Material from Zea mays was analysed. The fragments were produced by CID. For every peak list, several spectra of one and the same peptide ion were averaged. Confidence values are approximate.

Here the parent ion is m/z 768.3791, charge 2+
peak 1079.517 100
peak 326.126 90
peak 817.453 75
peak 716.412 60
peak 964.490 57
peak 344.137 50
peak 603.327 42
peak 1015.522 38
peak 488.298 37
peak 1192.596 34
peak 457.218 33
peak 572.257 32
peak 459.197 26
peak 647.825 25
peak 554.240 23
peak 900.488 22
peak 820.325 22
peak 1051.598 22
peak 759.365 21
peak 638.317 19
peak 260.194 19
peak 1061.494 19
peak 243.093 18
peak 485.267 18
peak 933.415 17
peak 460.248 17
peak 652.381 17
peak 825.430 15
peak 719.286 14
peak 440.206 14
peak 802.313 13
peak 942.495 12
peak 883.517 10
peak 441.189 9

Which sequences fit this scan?
[Acetyl]-AETLDM[Oxidation]TLDDIIK
Reliability: very high, 99%

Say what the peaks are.
y2 = 260.194 | y4 = 488.298 | y5 = 603.327 | y6 = 716.412 | y7 = 817.453 | y8 = 964.490 | y9 = 1079.517 | y10 = 1192.596 | b2 = 243.093 | b3 = 344.137 | b4 = 457.218 | b5 = 572.257 | b6 = 719.286 | b7 = 820.325 | b8 = 933.415 | y8-CH4SO = 900.488 | y9-CH4SO = 1015.522 | y9-H2O = 1061.494 | y11-H2O++ = 638.317 | b3-H2O = 326.126 | b5-H2O = 554.240 | b7-H2O = 802.313 | parent-H2O++ = 759.365 | internal ETLD = 459.197